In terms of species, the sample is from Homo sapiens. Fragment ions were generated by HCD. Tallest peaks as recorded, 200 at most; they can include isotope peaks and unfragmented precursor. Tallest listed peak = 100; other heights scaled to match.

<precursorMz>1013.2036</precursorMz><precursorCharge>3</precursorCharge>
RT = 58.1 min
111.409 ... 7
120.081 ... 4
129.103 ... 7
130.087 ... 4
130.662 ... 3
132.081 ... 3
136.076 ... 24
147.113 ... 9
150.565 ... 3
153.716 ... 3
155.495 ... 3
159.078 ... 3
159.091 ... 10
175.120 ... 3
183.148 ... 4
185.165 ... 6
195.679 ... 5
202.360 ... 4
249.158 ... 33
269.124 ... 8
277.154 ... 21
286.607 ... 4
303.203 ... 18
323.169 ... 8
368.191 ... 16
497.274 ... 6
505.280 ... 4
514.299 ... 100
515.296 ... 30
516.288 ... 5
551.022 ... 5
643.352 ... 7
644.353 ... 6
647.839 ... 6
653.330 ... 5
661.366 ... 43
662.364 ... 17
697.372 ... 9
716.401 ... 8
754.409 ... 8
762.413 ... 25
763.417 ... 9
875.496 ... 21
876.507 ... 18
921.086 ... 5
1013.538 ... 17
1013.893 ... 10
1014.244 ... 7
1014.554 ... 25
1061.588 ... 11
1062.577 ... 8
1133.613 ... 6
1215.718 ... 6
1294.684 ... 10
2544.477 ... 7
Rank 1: YLASPLASYVTGAVLVADGGAWLTFPNGVK (prob. 0.90)
PTMs: none; Elemental formula: C143H217N33O40; Theoretical neutral mass: 3036.5961 Da; Precursor mass error: -2.3 ppm; Bonds covered: 10 of 29; Source protein: Peroxisomal 2,4-dienoyl-CoA reductase [(3E)-enoyl-CoA-producing] (DECR2, Q9NUI1); Protein positions: 251-280; Taxon: Homo sapiens; Neutral mass: 3036.589 Da; Order not shown by the fragments: Y1-L2, A3-A7, S8-A13, V14-A21, P26-N27, G28-V29
Assignments:
y1+ 147.113
y3+ 303.203
y5+ 514.299
y6+ 661.366
y7+ 762.413
y8+ 875.496
y9+ 1061.588
b2+ 277.154
b7+ 716.401
b13+ 1294.684
y1-H2O+ 129.103
y1-NH3+ 130.087
y5-NH3+ 497.274
a2+ 249.158
internal-AS 159.078
internal-PNG 269.124
internal-PNGV 368.191
immonium F 120.081
immonium Y 136.076
immonium W 159.091
y6+ 13C 662.364
y7+ 13C 763.417
y8+ 13C 876.507